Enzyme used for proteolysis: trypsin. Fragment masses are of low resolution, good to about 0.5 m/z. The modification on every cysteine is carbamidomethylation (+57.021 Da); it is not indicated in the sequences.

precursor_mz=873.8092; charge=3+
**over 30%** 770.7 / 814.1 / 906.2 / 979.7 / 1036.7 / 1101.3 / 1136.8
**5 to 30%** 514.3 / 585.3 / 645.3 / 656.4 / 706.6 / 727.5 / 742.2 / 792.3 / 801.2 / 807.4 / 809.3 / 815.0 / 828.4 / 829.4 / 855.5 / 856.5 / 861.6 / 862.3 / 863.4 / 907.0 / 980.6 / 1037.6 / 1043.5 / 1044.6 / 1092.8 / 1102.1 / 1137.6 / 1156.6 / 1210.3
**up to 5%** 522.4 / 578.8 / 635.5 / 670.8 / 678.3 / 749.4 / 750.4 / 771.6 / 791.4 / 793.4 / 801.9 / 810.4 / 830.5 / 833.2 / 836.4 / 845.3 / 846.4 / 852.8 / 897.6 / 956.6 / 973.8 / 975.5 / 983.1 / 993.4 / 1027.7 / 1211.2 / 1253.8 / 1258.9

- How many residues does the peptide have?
  Length: 26 residues.

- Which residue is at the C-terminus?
  The residue is arginine (R).

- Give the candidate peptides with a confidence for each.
  LSFAENFALSGAAAIISKTAAAPIER (0.99)

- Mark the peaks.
  514.3	y4
585.3	y5
645.3	b6-17
656.4	y6
706.6	y14(2+)
727.5	y7
770.7	y16(2+)
791.4	b7-18
792.3	b7-17
793.4	b7-17 13C
807.4	y24(3+)
809.3	b7
814.1	y17(2+)
828.4	y8
829.4	y8 13C
906.2	y19(2+)
956.6	y9
975.5	b9-18
979.7	y20(2+)
993.4	b9
1036.7	y21(2+)
1043.5	y10
1101.3	y22(2+)
1136.8	y23(2+)
1156.6	y11
1210.3	y24(2+)
1253.8	y25(2+)

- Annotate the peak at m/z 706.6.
  Ion: y14(2+). m/z: 706.6. Corresponds to the last 14 residues (AAIISKTAAAPIER), charge 2+.

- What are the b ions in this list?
  b7 and b9.

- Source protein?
  ADP/ATP translocase (CGI_10025401, K1R0Y9), residues 6 to 31; it is shared, with other genes numbering 1.

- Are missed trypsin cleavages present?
  1 found, after K18.